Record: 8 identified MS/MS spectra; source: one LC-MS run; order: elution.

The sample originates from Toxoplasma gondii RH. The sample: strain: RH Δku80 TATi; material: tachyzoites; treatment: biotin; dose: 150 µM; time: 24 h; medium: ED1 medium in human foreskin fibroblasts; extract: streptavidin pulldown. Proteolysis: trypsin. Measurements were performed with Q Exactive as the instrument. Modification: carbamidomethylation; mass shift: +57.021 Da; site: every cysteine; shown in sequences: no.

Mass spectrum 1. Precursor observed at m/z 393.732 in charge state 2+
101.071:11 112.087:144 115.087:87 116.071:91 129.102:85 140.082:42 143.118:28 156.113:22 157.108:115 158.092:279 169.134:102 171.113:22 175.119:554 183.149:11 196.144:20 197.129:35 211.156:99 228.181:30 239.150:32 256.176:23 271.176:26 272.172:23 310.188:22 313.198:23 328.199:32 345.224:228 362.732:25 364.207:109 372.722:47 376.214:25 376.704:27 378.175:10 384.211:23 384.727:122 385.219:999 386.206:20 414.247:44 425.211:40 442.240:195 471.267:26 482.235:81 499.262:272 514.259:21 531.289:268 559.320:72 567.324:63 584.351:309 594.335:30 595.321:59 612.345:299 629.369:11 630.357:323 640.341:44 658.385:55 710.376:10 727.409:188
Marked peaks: y1 +R (175.119), y3 +GL (345.224), y5 +GE (531.289), y6 +V (630.357), b2 +RV (256.176), b3 +G (313.198), b4 +E (442.240), b5 +G (499.262), b6 +L (612.345), y1-H2O (157.108), y1-NH3 (158.092), y2-NH3 (271.176), y3-NH3 (328.199), y5-NH3 (514.259), b2-NH3 (239.150), b4-NH3 (425.211), b5-NH3 (482.235), b6-H2O (594.335), b6-NH3 (595.321), a2 (228.181), a4 (414.247), a5 (471.267), a6 (584.351), prec-H2O^2 (384.727), prec-NH3^2 (385.219), int. GL-CO (143.118), int. GL (171.113), R-NH3 immonium (112.087)
Interpretation: RVGEGLR (very strong, 99%)

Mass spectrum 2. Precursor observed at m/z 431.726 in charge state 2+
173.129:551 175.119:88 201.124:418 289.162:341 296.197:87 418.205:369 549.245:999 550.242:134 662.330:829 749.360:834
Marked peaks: y1 +R (175.119), y2 +N (289.162), y3 +E (418.205), y4 +M (549.245), y5 +I (662.330), y6 +S (749.360), b2 +LS (201.124), b3-H2O (296.197), a2 (173.129)
Interpretation: LSIMENR (very strong, 99%)

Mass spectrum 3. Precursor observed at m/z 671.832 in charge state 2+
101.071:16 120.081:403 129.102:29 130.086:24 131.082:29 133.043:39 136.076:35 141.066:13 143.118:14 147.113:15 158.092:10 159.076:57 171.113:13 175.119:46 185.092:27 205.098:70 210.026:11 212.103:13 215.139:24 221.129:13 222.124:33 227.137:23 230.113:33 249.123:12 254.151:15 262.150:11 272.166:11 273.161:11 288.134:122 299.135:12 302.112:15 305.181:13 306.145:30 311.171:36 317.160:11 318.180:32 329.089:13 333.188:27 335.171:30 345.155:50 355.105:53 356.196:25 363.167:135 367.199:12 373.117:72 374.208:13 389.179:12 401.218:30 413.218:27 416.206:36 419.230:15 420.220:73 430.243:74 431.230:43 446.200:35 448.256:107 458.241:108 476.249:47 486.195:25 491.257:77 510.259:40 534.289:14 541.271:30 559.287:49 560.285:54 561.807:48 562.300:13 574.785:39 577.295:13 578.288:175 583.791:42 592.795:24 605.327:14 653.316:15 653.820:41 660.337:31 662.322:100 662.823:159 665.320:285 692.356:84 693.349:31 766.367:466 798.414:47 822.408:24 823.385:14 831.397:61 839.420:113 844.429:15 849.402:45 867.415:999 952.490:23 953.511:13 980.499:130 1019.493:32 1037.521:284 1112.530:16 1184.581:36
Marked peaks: y1 +R (175.119), y2 +S (262.150), y3 +A (333.188), y4 +S (420.220), y5 +A (491.257), y6 +S (578.288), y7 +S (665.320), y8 +T (766.367), y9 +T (867.415), y10 +L (980.499), y11 +G (1037.521), y12 +F (1184.581), y12^2 (592.795), b2 +GT (159.076), b3 +F (306.145), b4 +G (363.167), b5 +L (476.249), b6 +T (577.295), y1-NH3 (158.092), y9-H2O (849.402), y11-H2O^2 (510.259), y12-H2O^2 (583.791), b2-H2O (141.066), b3-H2O (288.134), b4-H2O (345.155), b5-H2O (458.241), b6-H2O (559.287), b7-H2O (660.337), a2 (131.082), a4 (335.171), a5 (448.256), prec-H2O^2 (662.823), int. GL-CO (143.118), int. GL (171.113), int. FG (205.098), int. ASA-H2O (212.103), int. LT (215.139), int. TF-CO (221.129), int. ASA (230.113), int. TF (249.123), int. FGL (318.180), int. TFGL (419.230), F immonium (120.081)
Interpretation: GTFGLTTSSASASR (very strong, 99%)

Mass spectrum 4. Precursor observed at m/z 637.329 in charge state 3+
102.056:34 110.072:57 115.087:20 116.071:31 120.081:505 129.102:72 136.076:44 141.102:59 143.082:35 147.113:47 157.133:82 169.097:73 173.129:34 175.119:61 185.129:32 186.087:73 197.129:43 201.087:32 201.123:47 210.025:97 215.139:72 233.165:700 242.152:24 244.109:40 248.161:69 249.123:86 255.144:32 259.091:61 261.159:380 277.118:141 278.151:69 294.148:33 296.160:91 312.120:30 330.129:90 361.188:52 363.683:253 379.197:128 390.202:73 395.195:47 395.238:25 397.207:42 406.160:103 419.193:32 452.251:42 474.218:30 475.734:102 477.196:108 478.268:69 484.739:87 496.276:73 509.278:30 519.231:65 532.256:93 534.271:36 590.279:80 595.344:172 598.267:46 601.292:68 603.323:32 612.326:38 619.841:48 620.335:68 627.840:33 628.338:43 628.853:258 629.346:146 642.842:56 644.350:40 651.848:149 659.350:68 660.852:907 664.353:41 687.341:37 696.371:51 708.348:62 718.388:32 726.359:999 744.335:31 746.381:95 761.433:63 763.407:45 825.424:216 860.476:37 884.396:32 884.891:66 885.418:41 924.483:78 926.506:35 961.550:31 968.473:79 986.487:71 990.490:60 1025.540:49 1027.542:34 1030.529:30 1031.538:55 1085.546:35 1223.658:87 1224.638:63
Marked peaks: y1 +K (147.113), y2 +M[+15.9949] (294.148), y3 +T (395.195), y4 +H (532.256), y6 +PP (726.359), y6^2 (363.683), y7 +V (825.424), y8 +V (924.483), y9 +T (1025.540), y11 +PT (1223.658), y11^2 (612.326), y12^2 +P (660.852), y13^2 +A (696.371), b2 +IF (261.159), b3 +E (390.202), b5 +EA (590.279), b6 +P (687.341), b9 +PTT (986.487), b10 +V (1085.546), y1-H2O (129.102), y2-NH3 (277.118), y6-H2O (708.348), y7-CH4SO (761.433), y9-CH4SO (961.550), y11-H2O^2 (603.323), y12-CH4SO^2 (628.853), y12-H2O^2 (651.848), b9-H2O (968.473), a2 (233.165), int. AP-CO (141.102), int. AP (169.097), int. TV-CO (173.129), int. VP (197.129), int. EA (201.087), int. TV (201.123), int. EE (259.091), int. PPT-H2O (278.151), int. PPT (296.160), int. EEA-H2O (312.120), int. EEA (330.129), int. PPTT (397.207), int. FEE (406.160), int. FEEA (477.196), int. PPTTV (496.276), int. PPTTVV (595.344), E immonium (102.056), H immonium (110.072), F immonium (120.081)
Interpretation: IFEEAPPTTVVPPHTM[+15.9949]K (very strong, 98%)

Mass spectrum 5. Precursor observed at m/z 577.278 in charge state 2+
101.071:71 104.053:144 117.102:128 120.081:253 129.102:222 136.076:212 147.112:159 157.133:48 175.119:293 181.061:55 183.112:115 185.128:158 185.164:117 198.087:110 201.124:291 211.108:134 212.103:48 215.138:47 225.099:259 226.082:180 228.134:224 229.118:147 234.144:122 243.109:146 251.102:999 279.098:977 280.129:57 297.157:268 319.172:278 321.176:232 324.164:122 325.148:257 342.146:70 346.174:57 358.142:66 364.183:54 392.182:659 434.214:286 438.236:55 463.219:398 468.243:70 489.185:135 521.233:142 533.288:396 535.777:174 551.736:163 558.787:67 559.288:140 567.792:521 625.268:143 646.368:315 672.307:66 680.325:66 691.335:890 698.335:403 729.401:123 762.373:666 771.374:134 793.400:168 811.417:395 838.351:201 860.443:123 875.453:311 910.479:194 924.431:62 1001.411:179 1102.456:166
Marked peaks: y1 +R (175.119), y3 +SG (319.172), y5 +SD (521.233), y7 +IG (691.335), y7^2 (346.174), y8 +A (762.373), y9 +L (875.453), y9^2 (438.236), b2 +DY (279.098), b3 +L (392.182), b4 +A (463.219), a2 (251.102), a3 (364.183), int. LA-CO (157.133), int. LA (185.128), Y immonium (136.076)
Interpretation: DYLAIGSDSGR (very strong, 99%)

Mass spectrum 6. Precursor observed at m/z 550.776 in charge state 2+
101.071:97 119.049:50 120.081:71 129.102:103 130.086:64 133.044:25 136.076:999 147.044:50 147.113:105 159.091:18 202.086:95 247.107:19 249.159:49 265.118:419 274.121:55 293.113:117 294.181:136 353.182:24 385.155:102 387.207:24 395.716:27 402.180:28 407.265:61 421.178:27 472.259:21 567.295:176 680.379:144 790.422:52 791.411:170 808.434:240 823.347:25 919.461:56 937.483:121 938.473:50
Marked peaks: y1 +K (147.113), y2 +F (294.181), y3 +L (407.265), y4 +C (567.295), y5 +L (680.379), y6 +Q (808.434), y7 +E (937.483), b2 +YE (293.113), y1-H2O (129.102), y1-NH3 (130.086), y6-NH3 (791.411), a2 (265.118), int. LC (274.121), int. LCL (387.207), int. QLC (402.180), Q immonium (101.071), F immonium (120.081), C(cam) immonium (133.044), Y immonium (136.076)
Interpretation: YEQLCLFK (very strong, 99%)

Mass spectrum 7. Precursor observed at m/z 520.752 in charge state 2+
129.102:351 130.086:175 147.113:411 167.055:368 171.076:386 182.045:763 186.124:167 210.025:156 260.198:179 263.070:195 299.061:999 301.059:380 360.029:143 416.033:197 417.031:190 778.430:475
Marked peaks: y1 +K (147.113), y2 +L (260.198), y6 (778.430), b2 +DM[+15.9949] (263.070), y1-H2O (129.102), y1-NH3 (130.086)
Interpretation: DM[+15.9949]FEEILK (strong, 90%)

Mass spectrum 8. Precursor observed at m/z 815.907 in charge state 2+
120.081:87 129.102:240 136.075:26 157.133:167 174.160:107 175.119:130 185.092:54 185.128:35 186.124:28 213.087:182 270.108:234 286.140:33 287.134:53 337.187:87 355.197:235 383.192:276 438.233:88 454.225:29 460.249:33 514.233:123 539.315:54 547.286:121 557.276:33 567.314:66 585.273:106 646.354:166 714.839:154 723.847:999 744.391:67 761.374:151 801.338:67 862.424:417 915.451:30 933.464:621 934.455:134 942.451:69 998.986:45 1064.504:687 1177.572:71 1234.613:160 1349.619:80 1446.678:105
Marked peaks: y1 +R (175.119), y4 +GLD (460.249), y5 +S (547.286), y6 +V (646.354), y7 +D (761.374), y8 +T (862.424), y9 +A (933.464), y10 +M (1064.504), y11 +L (1177.572), y12 +G (1234.613), y13 +D (1349.619), y14 +P (1446.678), y14^2 (723.847), b2 +AL (185.128), b5 +PDG (454.225), b6 +L (567.314), y9-H2O (915.451), y14-H2O^2 (714.839), a2 (157.133), a6 (539.315), int. PD-CO (185.092), int. PD (213.087), int. PDG (270.108), int. DGL (286.140), int. LPDG (383.192), int. PDGLM (514.233), int. PDGLMA (585.273)
Interpretation: ALPDGLMATDVSGLDR (very strong, 99%)